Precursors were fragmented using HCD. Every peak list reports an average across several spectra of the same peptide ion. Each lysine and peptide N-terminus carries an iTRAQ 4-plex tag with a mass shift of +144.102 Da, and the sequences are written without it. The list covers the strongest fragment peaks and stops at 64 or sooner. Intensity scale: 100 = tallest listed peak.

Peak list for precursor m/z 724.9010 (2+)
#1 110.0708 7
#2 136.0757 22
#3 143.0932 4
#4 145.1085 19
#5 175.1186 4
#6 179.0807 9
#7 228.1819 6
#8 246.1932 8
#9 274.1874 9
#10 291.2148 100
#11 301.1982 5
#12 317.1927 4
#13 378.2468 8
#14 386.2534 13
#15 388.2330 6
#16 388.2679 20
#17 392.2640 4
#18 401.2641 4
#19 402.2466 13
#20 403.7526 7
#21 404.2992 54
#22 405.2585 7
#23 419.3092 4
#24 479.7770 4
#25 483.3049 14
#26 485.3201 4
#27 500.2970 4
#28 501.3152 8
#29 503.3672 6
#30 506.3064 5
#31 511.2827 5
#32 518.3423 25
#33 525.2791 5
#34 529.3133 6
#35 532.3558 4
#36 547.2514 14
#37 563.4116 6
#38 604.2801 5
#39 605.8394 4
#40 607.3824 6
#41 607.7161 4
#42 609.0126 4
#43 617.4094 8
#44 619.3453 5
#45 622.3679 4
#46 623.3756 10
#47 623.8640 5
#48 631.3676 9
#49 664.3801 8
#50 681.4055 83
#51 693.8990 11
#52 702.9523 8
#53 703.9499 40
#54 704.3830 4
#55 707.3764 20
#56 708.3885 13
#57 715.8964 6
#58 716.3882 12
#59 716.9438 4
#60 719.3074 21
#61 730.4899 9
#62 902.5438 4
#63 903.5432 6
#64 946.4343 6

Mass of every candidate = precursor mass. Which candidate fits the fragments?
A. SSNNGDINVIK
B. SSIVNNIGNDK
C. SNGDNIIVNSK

A. b and y ions matched: 9 for A, 1 for B and 2 for C.

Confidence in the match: 99%
Peak annotations: 291.2148 -> y1, 404.2992 -> y2, 503.3672 -> y3, 617.4094 -> y4, 730.4899 -> y5, 902.5438 -> y7, 604.2801 -> b5, 719.3074 -> b6, 946.4343 -> b8, 274.1874 -> y1-NH3, 715.8964 -> parent-H2O^2, 716.3882 -> parent-NH3^2, 145.1085 -> whole tag